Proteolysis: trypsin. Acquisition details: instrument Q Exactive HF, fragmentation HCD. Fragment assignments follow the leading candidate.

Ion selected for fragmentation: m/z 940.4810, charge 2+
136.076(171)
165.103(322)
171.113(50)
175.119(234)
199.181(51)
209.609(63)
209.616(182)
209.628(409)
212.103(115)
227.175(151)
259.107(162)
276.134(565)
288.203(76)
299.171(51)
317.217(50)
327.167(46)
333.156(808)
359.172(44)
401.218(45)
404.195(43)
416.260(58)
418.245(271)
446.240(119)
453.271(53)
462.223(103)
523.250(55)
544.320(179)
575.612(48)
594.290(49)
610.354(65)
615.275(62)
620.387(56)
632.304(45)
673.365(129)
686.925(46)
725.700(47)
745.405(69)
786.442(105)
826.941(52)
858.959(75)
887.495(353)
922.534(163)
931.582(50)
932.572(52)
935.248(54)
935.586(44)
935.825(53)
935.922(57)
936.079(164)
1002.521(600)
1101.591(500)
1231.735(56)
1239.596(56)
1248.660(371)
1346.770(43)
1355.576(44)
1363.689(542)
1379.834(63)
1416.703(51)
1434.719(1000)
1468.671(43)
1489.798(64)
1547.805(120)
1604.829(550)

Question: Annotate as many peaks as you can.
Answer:
1434.719 → y12
333.156 → b3
1002.521 → y8
276.134 → b2
1604.829 → y14
1363.689 → y11
1101.591 → y9
1248.660 → y10
887.495 → y7
418.245 → a4
175.119 → y1
544.320 → y4
259.107 → b2-NH3
673.365 → y5
1547.805 → y13
446.240 → b4
786.442 → y6
615.275 → b6-NH3
416.260 → y3
1416.703 → y12-H2O
299.171 → internal-QGI
171.113 → internal-GI
632.304 → b6

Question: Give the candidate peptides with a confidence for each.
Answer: FQGIADFVDTLEQLQR
Estimated confidence: 99%